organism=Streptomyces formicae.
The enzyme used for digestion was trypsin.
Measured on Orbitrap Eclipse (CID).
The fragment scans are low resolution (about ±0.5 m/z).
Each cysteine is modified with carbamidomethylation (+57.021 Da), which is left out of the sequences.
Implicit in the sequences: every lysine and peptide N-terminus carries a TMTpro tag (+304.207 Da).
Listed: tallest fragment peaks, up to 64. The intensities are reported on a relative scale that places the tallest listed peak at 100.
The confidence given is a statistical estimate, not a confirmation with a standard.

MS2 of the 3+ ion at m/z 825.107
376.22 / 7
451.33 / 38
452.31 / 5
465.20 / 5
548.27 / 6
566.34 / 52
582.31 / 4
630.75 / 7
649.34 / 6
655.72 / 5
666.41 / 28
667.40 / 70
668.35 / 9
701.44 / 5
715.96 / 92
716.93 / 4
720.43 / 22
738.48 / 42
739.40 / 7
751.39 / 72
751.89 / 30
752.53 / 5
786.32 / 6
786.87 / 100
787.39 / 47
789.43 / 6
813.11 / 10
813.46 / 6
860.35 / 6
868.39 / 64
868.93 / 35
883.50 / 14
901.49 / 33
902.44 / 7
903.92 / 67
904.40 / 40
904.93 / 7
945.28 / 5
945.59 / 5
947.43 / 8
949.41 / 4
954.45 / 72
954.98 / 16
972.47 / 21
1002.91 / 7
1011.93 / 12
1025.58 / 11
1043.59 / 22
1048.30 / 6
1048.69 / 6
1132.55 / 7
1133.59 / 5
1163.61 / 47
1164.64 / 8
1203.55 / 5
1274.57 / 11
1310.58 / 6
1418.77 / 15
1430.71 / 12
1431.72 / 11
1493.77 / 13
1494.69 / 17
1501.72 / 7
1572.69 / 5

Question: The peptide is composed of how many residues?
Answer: 19 amino acid residues.

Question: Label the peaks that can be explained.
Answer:
y1+ 451.33
y2+ 566.34
y3+ 667.40
y4+ 738.48
y5+ 901.49
y6+ 972.47
y7+ 1043.59
b5+ 789.43
b7+ 947.43
b8+ 1048.69
b9+ 1163.61
b9++ 582.31
b10++ 630.75
b11++ 666.41
b12+ 1430.71
b12++ 715.96
b13+ 1501.72
b13++ 751.39
b14+ 1572.69
b14++ 786.87
b15++ 868.39
b16++ 903.92
b17++ 954.45
b18++ 1011.93
y2-H2O+ 548.27
y3-H2O+ 649.34
y4-H2O+ 720.43
y5-H2O+ 883.50
y7-H2O+ 1025.58
b17-H2O++ 945.59
y1+ isotope 452.31
y3+ isotope 668.35
y4+ isotope 739.40
y5+ isotope 902.44
b9+ isotope 1164.64
b12+ isotope 1431.72

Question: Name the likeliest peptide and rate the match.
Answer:
  GVAEQSATDPAVAAYATDK	near certain

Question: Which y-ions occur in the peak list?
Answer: y1, y2, y3, y4, y5, y6 and y7.

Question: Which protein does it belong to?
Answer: Lipoprotein (KY5_4663c, A0A291QDA6), residues 110 to 128.

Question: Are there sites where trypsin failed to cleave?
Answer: Zero.